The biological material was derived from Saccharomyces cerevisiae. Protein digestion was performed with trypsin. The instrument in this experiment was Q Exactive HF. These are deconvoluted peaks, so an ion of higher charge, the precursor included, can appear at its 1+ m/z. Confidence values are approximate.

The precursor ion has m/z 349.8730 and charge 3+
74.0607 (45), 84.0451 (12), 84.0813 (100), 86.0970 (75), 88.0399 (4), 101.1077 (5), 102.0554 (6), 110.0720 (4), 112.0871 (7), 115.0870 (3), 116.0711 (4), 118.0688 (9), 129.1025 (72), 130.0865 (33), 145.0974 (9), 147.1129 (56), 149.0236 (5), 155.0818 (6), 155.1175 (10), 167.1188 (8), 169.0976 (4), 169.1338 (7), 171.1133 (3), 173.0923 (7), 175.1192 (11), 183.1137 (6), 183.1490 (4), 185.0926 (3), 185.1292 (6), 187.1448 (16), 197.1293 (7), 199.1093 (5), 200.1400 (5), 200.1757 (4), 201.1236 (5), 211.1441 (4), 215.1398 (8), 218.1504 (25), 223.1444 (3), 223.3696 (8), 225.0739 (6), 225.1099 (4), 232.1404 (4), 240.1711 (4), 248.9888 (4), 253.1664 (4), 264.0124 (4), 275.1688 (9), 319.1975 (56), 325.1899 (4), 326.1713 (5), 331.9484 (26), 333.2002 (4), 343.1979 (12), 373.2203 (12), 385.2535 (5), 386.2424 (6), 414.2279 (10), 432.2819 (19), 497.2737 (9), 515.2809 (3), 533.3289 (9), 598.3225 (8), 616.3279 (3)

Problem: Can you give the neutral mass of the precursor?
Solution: Multiplying (m/z − 1.00728) by 3 gives a neutral mass of 1046.597 Da.

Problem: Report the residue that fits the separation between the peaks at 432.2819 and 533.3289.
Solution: Gap 101.0470: threonine (T), residue mass 101.0477.

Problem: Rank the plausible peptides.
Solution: KVDATTITAK
Estimated probability: 0.99
Other contenders: n/a

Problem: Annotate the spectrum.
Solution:
ion	m/z
y1²⁺	74.06
imm K-NH3	84.08
imm L/I	86.10
imm D	88.04
a1	101.11
y1-H2O	129.10
y1-NH3	130.09
AT-CO internal	145.10
y1	147.11
AT-H2O internal	155.08
AT internal	173.09
TI-CO internal	187.14
TI-H2O internal	197.13
b4-NH3²⁺	199.11
y2-H2O	200.14
a2	200.18
y2-NH3	201.12
b2-NH3	211.14
TI internal	215.14
y2	218.15
y3	319.20
b3-H2O	325.19
b3-NH3	326.17
b3	343.20
y4	432.28
b5-H2O	497.27
b5	515.28
y5	533.33
b6-H2O	598.32
b6	616.33

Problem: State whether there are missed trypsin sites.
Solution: missed=1; after K1.

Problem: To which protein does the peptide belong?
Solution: External NADH-ubiquinone oxidoreductase 1, mitochondrial (NDE1, P40215), residues 354 to 363.

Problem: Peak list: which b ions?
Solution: b3, b5 and b6.

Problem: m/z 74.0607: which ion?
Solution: That peak, m/z 74.0607, is y1²⁺: the last residue (K), charge 2+.